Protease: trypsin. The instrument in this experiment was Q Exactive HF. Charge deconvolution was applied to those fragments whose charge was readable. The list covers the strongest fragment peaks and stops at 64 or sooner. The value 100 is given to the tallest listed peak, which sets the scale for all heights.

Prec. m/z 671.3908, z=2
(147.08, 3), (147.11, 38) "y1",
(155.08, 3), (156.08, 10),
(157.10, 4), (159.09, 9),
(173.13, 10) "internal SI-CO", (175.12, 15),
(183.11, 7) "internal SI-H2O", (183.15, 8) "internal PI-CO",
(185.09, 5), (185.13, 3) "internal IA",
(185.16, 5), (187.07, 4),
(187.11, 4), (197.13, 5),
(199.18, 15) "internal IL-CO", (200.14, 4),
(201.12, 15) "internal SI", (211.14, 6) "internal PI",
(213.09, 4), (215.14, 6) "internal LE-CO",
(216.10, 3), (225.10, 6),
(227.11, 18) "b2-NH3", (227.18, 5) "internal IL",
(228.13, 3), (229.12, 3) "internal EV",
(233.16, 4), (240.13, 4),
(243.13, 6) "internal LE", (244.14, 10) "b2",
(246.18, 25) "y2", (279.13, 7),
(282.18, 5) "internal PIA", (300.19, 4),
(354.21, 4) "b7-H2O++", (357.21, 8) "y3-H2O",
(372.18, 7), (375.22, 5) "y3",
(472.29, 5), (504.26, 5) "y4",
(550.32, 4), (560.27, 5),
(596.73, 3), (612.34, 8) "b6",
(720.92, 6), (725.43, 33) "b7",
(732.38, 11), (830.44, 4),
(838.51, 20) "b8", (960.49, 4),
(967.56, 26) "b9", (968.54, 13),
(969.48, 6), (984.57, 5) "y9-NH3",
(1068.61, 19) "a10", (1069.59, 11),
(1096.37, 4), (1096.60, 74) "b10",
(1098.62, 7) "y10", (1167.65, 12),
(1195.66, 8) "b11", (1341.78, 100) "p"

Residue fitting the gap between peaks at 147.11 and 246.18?
The residue mass of valine (V) is 99.07, which matches the gap of 99.07.

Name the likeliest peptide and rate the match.
SRPIASILEEVK, probability 0.99

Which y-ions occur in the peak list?
y1, y2, y3, y4 and y10.